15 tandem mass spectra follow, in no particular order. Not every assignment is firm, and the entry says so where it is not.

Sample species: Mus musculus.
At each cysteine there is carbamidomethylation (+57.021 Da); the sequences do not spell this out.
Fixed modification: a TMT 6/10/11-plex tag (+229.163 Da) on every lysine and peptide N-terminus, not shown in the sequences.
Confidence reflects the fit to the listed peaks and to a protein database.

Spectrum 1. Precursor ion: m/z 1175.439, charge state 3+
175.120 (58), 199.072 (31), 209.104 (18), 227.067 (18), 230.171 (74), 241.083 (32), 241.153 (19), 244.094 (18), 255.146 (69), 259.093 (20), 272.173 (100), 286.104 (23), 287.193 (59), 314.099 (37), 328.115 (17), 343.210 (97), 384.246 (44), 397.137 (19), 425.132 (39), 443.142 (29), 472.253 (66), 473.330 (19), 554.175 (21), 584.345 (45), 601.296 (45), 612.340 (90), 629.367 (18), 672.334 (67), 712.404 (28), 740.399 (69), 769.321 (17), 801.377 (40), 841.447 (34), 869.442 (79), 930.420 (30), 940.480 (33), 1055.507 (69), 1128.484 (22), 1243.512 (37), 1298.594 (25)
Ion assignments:
y1 175.12
y2 272.17
y3 343.21
y4 472.25
y5 601.30
y6 672.33
y7 801.38
y8 930.42
b1 287.19
b2 384.25
b4 612.34
b5 740.40
b6 869.44
b7 940.48
b8 1055.51
b10 1298.59
y2-NH3 255.15
y10-H3PO4 1128.48
y11-H3PO4 1243.51
a4 584.35
a5 712.40
a6 841.45
int EE-H2O 241.08
int DQ 244.09
int EE 259.09
cleaved tag 230.17
Likeliest peptide: GPPMQEADQDSEEDS(+79.97)EEDS(+79.97)EEEAEEAPR - possible, 50% / GPPMQEADQDS(+79.97)EEDSEEDS(+79.97)EEEAEEAPR - possible, 45%
Same sequence; the site is what is uncertain.
Protein: Genetic suppressor element 1 (Gse1, Q3U3C9)

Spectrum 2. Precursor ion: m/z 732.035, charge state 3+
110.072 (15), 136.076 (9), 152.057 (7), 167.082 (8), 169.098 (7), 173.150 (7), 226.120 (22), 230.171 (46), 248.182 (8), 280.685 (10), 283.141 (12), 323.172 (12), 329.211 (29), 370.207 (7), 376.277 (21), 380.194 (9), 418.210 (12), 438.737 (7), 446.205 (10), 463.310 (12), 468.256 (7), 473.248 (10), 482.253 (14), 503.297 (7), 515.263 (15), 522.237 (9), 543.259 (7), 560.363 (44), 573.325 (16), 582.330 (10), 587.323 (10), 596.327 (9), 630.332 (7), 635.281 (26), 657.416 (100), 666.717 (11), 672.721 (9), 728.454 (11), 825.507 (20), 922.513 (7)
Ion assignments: no ion series assigned
Likeliest peptide: not identified

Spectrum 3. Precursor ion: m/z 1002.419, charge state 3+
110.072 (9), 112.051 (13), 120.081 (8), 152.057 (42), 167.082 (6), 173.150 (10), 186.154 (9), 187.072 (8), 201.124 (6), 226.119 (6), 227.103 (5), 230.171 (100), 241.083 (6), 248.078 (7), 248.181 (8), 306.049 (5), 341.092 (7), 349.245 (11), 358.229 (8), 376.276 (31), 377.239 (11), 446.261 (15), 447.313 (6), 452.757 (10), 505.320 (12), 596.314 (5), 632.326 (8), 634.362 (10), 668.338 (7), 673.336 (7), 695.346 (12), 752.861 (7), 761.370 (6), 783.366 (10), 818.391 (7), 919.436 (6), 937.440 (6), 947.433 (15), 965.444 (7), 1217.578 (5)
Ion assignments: no ion series assigned
Likeliest peptide: unidentified

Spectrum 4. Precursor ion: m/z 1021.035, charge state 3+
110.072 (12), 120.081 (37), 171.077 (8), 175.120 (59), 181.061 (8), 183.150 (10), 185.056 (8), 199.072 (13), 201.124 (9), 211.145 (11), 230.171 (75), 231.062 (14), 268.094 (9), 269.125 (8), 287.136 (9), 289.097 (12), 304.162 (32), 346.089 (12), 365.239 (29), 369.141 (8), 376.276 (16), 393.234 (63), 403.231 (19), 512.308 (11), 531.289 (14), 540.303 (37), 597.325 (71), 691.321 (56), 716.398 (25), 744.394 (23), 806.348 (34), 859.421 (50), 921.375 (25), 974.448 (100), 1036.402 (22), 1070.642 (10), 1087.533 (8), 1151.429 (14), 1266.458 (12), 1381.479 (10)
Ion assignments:
y1 175.12
y2 304.16
y3 403.23
y4 531.29
y5 691.32
y6 806.35
y7 921.38
y8 1036.40
y9 1151.43
y10 1266.46
y11 1381.48
b1 393.23
b2 540.30
b3 597.33
b4 744.39
b5 859.42
b6 974.45
b7 1087.53
y2-NH3 287.14
a1 365.24
a2 512.31
a4 716.40
int DD 231.06
int CQ 289.10
int DDD 346.09
immonium F 120.08
cleaved tag 230.17
Likeliest peptide: YFGFDDLS(+79.97)ES(+79.97)EDDDDDDCQVER isolated at M+1 - confident, 99%
Monoisotopic mass: 3059.0780 Da; Protein: Wings apart-like protein homolog (Wapl, Q65Z40); Order taken from the database: S8-E11

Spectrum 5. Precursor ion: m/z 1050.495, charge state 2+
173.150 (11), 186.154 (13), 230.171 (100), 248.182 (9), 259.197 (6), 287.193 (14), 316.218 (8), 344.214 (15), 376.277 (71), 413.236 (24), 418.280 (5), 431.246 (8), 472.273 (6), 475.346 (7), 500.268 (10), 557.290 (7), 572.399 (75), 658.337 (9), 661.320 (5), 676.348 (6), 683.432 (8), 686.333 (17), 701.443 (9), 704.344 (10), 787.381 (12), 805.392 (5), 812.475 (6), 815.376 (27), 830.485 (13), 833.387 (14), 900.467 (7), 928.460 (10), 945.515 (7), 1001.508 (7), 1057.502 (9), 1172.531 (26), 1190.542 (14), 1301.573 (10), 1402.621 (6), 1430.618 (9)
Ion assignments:
y1 376.28
y2 475.35
y3 572.40
y4 701.44
y5 830.49
y6 945.52
b1 287.19
b2 344.21
b3 431.25
y4-H2O 683.43
y5-H2O 812.48
b3-H2O 413.24
b4-H3PO4 500.27
b5-H3PO4 557.29
b6-H3PO4 686.33
b7-H3PO4 815.38
b8-H3PO4 928.46
b9-H3PO4 1057.50
b10-H3PO4 1172.53
b11-H3PO4 1301.57
b12-H3PO4 1430.62
a1 259.20
a2 316.22
p-H3PO4++ 1001.51
cleaved tag 230.17
Likeliest peptide: GGSS(+79.97)GEELEDEEPVK - likely, 75% / GGS(+79.97)SGEELEDEEPVK - unlikely, 25%
Same sequence; the site is what is uncertain.
Protein: Hepatoma-derived growth factor-related protein 2 (Hdgfl2, Q3UMU9)

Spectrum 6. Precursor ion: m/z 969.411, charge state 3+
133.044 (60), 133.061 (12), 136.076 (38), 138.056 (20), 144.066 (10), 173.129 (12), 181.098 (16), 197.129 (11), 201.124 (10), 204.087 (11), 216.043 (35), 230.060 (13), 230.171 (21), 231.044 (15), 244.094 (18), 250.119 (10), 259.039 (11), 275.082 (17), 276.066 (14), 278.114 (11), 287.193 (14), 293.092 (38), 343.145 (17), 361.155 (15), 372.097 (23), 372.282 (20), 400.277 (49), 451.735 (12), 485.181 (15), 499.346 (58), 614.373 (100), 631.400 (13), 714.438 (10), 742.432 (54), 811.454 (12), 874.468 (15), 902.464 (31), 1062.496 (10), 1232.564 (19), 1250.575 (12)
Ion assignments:
y1 133.06
y2 293.09
b1 287.19
b2 400.28
b3 499.35
b4 614.37
b5 742.43
b6 902.46
b7 1062.50
b9 1250.58
y2-H2O 275.08
y2-NH3 276.07
b9-H2O 1232.56
a2 372.28
a5 714.44
a6 874.47
int SI-CO 173.13
int SI 201.12
int DQ 244.09
int NY-CO 250.12
int NY 278.11
int SIC-H2O 343.15
int SIC 361.16
immonium C(cam) 133.04
immonium Y 136.08
cleaved tag 230.17
Likeliest peptide: GIVDQCCTSICS(+79.97)LYQLENYCN - likely, 65% / GIVDQCCTSICSLY(+79.97)QLENYCN - unlikely, 10% / GIVDQCCTSICSLYQLENY(+79.97)CN - unlikely, 10% / GIVDQCCTS(+79.97)ICSLYQLENYCN - unlikely, 5%
Same sequence; the site is what is uncertain.

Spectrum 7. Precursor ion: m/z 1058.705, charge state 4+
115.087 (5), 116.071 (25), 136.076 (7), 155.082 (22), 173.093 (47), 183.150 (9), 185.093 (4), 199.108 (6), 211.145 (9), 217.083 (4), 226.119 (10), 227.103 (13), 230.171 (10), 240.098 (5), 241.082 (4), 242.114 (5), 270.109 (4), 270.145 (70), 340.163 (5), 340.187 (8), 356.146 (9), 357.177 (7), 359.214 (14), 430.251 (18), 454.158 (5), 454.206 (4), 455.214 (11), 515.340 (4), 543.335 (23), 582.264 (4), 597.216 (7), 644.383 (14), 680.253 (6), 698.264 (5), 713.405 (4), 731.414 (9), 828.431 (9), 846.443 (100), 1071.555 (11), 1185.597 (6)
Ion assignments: no ion series assigned
Likeliest peptide: no confident match

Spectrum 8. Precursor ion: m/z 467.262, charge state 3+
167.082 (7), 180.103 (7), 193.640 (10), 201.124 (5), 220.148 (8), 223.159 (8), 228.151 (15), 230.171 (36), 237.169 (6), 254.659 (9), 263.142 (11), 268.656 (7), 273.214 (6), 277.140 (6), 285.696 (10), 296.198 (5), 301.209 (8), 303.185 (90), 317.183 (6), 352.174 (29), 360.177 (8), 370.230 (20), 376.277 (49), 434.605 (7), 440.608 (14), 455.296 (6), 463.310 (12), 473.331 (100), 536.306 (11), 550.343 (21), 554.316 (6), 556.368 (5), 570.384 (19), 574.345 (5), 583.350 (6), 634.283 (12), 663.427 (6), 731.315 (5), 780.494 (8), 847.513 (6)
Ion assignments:
y1 376.28
y2 463.31
y3 550.34
y4 663.43
y6 847.51
b1++ 193.64
b2++ 277.14
b2-H3PO4 455.30
b2-H3PO4++ 228.15
b4-H2O++ 360.18
p-H3PO4+++ 434.61
cleaved tag 230.17
Likeliest peptide: RS(+79.97)PSLSSK - confident, 99%
Monoisotopic mass: 1398.7638 Da; Protein: Serine/arginine repetitive matrix protein 1 (Srrm1, Q52KI8); Order taken from the database: P3-S4

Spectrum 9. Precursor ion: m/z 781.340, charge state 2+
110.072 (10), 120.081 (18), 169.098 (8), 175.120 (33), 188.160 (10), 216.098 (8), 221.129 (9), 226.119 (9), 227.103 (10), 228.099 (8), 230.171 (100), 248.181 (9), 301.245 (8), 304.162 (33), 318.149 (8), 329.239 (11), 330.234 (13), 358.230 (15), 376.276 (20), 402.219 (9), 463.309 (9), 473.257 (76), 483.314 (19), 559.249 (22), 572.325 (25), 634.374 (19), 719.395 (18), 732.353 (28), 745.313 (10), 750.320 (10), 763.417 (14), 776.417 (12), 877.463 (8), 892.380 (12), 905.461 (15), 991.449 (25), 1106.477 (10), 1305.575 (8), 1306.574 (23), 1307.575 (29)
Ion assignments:
y1 175.12
y2 304.16
b1 358.23
b2 473.26
b3 572.33
b4 719.40
b5 776.42
b6 905.46
y5-H3PO4 559.25
y7-H3PO4 745.31
y8-H3PO4 892.38
y9-H3PO4 991.45
y10-H3PO4 1106.48
a1 330.23
a6 877.46
p-H3PO4++ 732.35
immonium F 120.08
cleaved tag 230.17
Likeliest peptide: QDVFGEGS(+79.97)EER - confident, 99%
Monoisotopic mass: 1560.6660 Da; Protein: Solute carrier family 38 member 10 (Slc38a10, Q5I012); Order taken from the database: G7-E9

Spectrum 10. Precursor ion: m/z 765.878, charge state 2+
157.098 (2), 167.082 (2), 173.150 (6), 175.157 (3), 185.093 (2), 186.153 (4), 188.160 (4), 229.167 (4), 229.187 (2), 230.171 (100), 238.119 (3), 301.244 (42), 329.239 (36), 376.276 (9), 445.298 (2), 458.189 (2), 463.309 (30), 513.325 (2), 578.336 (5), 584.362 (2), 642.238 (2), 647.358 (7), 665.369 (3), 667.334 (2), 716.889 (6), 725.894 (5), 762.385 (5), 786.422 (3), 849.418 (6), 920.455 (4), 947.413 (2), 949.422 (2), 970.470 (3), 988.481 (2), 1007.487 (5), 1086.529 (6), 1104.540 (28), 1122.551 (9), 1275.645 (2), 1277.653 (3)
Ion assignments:
y1 376.28
y2 463.31
y3 578.34
b1 329.24
b3 513.33
b4 584.36
b6 786.42
y2-H2O 445.30
y4-H3PO4 647.36
y5-H3PO4 762.39
y6-H3PO4 849.42
y7-H3PO4 920.46
y8-H3PO4 1007.49
y9-H3PO4 1104.54
b8-H3PO4 970.47
a1 301.24
p-H3PO4++ 716.89
int PS-CO 157.10
int PS-H2O 167.08
int PS 185.09
int PSASD 458.19
cleaved tag 230.17
Likeliest peptide: VPSASDS(+79.97)DSK - probable, 95% / VPSAS(+79.97)DSDSK - unlikely, 5%
Same sequence; the site is what is uncertain.
Monoisotopic mass: 1529.7380 Da; Protein: Hepatoma-derived growth factor-related protein 2 (Hdgfl2, Q3UMU9); Order taken from the database: P2-S3, S5-D6

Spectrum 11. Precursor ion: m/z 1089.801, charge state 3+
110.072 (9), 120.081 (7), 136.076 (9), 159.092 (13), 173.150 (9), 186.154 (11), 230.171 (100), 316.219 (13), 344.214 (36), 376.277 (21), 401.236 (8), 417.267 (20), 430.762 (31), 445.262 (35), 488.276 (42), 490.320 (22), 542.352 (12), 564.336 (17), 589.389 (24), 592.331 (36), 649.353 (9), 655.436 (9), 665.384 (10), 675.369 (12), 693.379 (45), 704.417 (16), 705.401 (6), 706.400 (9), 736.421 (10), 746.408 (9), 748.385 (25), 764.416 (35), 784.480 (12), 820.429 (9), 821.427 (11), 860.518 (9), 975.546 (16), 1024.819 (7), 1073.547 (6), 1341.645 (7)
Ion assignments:
y1 376.28
y2 490.32
y3 589.39
y4 704.42
y5 860.52
y5++ 430.76
y6 975.55
y6++ 488.28
y10++ 748.39
b1 344.21
b2 445.26
b3 592.33
b4 693.38
b5 764.42
y7-NH3 1073.55
b4-H2O 675.37
b5-H2O 746.41
a1 316.22
a2 417.27
a3 564.34
a4 665.38
a5 736.42
immonium F 120.08
immonium Y 136.08
immonium W 159.09
cleaved tag 230.17
Likeliest peptide: NTFTAWS(+79.97)EEDS(+79.97)DYEIDDRDVNK - probable, 90% / NTFTAWS(+79.97)EEDSDY(+79.97)EIDDRDVNK - unlikely, 5%
Same sequence; the site is what is uncertain.
Monoisotopic mass: 3266.3736 Da; Protein: La-related protein 1 (Larp1, Q6ZQ58); Order taken from the database: W6-D12, Y13-D16

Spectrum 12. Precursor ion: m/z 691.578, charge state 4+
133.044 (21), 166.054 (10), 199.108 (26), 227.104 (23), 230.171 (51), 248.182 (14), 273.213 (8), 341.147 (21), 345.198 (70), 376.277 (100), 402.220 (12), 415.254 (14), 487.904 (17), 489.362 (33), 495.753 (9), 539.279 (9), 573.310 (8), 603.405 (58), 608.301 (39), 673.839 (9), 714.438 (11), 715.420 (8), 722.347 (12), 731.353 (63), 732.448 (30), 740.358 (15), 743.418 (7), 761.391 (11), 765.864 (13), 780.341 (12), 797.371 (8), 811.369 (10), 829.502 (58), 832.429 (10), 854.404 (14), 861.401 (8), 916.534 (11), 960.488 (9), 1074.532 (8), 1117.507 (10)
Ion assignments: no ion series assigned
Likeliest peptide: no confident match

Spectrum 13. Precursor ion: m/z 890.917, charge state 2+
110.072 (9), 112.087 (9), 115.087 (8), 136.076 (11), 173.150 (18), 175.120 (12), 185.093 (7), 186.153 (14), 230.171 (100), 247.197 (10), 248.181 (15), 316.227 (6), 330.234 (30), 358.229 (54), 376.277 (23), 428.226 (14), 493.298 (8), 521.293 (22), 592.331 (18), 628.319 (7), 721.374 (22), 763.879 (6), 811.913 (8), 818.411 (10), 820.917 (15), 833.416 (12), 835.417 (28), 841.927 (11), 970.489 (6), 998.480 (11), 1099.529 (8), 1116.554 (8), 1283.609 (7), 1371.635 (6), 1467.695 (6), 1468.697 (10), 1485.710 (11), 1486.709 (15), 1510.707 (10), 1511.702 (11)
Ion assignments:
y1 175.12
b1 358.23
b2 521.29
b3 592.33
b4 721.37
b5 835.42
b6 998.48
b7 1099.53
b8++ 628.32
y4-H3PO4 428.23
a1 330.23
a2 493.30
a6 970.49
p-H3PO4++ 841.93
int PS 185.09
immonium R-NH3 112.09
immonium Y 136.08
cleaved tag 230.17
Likeliest peptide: QYAENYTRPSS(+79.97)R - likely, 65% / QYAENYTRPS(+79.97)SR - unlikely, 35%
Same sequence; the site is what is uncertain.
Protein: Leucine-rich repeat flightless-interacting protein 2 (Lrrfip2, Q91WK0)

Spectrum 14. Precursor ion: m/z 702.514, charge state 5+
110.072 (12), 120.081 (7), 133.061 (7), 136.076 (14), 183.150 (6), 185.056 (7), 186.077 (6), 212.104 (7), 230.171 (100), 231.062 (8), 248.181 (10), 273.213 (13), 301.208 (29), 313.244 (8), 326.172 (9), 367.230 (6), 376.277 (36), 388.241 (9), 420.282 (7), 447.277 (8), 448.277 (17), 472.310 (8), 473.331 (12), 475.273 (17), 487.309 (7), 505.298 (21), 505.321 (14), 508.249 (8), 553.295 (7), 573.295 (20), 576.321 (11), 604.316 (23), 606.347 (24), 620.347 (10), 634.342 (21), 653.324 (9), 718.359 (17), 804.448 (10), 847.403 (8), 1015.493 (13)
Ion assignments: no ion series assigned
Likeliest peptide: none found

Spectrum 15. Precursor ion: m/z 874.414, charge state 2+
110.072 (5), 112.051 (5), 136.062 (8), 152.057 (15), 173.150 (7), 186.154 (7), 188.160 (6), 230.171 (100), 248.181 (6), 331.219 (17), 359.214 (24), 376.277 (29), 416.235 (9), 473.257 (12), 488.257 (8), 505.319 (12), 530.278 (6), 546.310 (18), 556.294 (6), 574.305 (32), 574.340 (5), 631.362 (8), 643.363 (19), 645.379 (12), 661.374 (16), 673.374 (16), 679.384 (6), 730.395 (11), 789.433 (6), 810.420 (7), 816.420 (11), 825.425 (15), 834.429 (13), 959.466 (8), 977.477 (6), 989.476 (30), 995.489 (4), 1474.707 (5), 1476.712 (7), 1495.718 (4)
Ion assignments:
y1 376.28
y2 505.32
b1 359.21
b2 416.24
b3 473.26
b4 574.31
b5 673.37
b6 730.40
b9 989.48
y3-H3PO4 574.34
y4-H3PO4 661.37
y8-H3PO4 977.48
b4-H2O 556.29
a1 331.22
a4 546.31
a5 645.38
p-H3PO4++ 825.43
cleaved tag 230.17
Likeliest peptide: EGGTVGSGDSS(+79.97)EK - probable, 85% / EGGTVGSGDS(+79.97)SEK - unlikely, 10%
Same sequence; the site is what is uncertain.
Monoisotopic mass: 1746.8079 Da; Protein: HIRA-interacting protein 3 (Hirip3, Q8BLH7); Order taken from the database: S7-D9, S10-S11